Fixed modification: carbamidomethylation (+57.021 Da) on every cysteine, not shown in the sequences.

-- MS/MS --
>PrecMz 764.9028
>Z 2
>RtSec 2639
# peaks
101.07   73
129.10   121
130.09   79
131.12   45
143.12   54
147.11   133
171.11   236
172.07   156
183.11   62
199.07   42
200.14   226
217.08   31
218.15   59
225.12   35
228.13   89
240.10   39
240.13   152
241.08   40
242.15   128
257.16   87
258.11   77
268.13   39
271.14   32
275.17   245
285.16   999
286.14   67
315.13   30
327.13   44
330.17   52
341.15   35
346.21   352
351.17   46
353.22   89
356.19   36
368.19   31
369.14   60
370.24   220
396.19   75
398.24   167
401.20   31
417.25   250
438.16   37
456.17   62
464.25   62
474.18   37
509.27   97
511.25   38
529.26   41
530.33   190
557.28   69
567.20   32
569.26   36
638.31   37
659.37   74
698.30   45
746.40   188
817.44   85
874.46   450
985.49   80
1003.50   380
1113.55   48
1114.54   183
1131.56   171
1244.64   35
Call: LGNLQEGASELAAGAK, 99%
Modifications: none
Calculated monoisotopic mass: 1527.7893 Da
Bond coverage: 14 of 15
Explained peaks:
mz,ion
285.16,b3
874.46,y10
1003.50,y11
346.21,y4
417.25,y5
275.17,y3
171.11,b2
200.14,y2-H2O
370.24,a4
530.33,y6
746.40,y8
1114.54,y12-NH3
1131.56,y12
398.24,b4
172.07,internal GN
147.11,y1
242.15,internal LQ
129.10,y1-H2O
509.27,b5-NH3
228.13,internal NL
257.16,a3
817.44,y9
985.49,y11-H2O
130.09,y1-NH3
258.11,internal QE
659.37,y7
101.07,imm. Q
557.28,y12-H2O++
218.15,y2
143.12,a2
330.17,internal SEL
1113.55,y12-H2O
199.07,internal SE-H2O
240.10,internal QE-H2O
268.13,b3-NH3
638.31,b6-NH3
356.19,internal NLQ
1244.64,y13
271.14,internal AAGA
217.08,internal SE
401.20,internal ASEL
315.13,internal QEG

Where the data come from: Taxonomy: Synechococcus elongatus PCC 7942 = FACHB-805. Sample details: strain: PCC 7942; material: isolated thylakoid membranes; genotype: wild type; medium: BG11; treatment: growth light (40 µmol photons m-2 s-1); time: 14 days. Digested with trypsin. The instrument used was Q Exactive.